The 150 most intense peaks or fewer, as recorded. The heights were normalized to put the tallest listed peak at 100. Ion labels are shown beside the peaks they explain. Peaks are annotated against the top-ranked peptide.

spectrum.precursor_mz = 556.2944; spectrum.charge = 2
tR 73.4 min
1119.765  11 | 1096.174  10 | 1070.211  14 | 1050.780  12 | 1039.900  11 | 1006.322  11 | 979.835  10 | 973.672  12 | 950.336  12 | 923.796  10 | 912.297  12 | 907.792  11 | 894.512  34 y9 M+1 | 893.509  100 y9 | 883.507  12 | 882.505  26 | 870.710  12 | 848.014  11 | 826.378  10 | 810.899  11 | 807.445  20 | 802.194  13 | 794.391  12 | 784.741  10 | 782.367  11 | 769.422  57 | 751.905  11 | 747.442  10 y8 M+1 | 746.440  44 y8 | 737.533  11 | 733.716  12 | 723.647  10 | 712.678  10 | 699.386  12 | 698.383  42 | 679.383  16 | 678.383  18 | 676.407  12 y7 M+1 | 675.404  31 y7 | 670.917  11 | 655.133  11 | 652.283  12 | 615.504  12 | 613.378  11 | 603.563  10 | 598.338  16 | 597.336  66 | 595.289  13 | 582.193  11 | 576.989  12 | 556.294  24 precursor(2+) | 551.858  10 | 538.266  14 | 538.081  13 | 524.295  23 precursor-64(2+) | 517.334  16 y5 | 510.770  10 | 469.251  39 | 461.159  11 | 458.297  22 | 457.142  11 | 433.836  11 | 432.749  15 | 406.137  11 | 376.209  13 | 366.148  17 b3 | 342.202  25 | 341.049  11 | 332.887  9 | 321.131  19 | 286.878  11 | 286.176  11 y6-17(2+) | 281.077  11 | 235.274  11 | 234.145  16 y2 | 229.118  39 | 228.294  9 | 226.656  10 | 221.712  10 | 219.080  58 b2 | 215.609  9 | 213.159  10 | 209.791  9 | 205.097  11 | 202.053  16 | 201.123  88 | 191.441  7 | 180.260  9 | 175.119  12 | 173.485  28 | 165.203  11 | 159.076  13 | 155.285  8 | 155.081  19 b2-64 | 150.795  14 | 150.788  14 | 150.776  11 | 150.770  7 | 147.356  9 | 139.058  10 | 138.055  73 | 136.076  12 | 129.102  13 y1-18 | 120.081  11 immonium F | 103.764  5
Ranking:
1. AM[Oxidation]FASALGLSK (almost certain)
Molecular formula: C49H82N12O15S
Protein: Uncharacterized protein (CHLRE_08g359600v5, A0A2K3DGF2)
Protein's organism: Chlamydomonas reinhardtii
Measured neutral mass: 1110.574 Da
Residues whose order the peaks leave open: A1-M2, S5-A6, L7-L9, S10-K11

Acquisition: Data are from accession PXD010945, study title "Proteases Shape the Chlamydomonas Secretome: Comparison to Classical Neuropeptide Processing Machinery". Sample from Chlamydomonas reinhardtii. The sample: material: soluble secretome of mating gametes; extract: SDS-PAGE gel slice, tryptic digest. Digestion protease: trypsin. Acquisition was done on Orbitrap Fusion.